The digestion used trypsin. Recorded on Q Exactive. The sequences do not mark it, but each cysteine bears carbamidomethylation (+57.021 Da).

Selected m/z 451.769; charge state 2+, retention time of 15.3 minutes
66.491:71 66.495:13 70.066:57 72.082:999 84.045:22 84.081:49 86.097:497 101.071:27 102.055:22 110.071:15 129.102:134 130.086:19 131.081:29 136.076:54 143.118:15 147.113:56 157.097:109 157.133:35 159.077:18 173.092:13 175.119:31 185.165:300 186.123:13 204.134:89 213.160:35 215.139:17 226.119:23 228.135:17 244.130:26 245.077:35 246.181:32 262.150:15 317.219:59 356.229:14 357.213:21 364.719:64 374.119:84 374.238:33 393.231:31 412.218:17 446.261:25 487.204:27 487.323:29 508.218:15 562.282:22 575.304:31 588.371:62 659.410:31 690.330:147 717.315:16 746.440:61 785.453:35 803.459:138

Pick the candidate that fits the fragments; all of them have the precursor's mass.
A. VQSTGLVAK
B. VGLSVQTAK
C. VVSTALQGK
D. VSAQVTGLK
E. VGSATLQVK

Option E. In terms of matched b and y ions, the counts are 6 for A, 5 for B, 3 for C, 3 for D and 10 for E.

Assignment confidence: secure, 99%
Peaks accounted for:
72.082	Imm-V
84.045	Imm-Q-NH3
84.081	Imm-K-NH3
86.097	Imm-L/I
101.071	Imm-Q
129.102	a2
130.086	y1-NH3
131.081	internal-SA-CO
147.113	y1
157.097	b2
159.077	internal-SA
173.092	internal-AT
215.139	internal-TL
226.119	b3-H2O
228.135	internal-QV
244.130	b3
246.181	y2
356.229	y3-H2O
357.213	y3-NH3
364.719	y7-H2O^2+
374.238	y3
393.231	y8-H2O^2+
487.323	y4
588.371	y5
659.410	y6
746.440	y7
785.453	y8-H2O
803.459	y8
Likely co-fragmented peptide: VIDEEIGK/2 at m/z 451.75, with y2 204.134, b2 213.160, y3 317.219, y4 446.261, y5 575.304, y6 690.330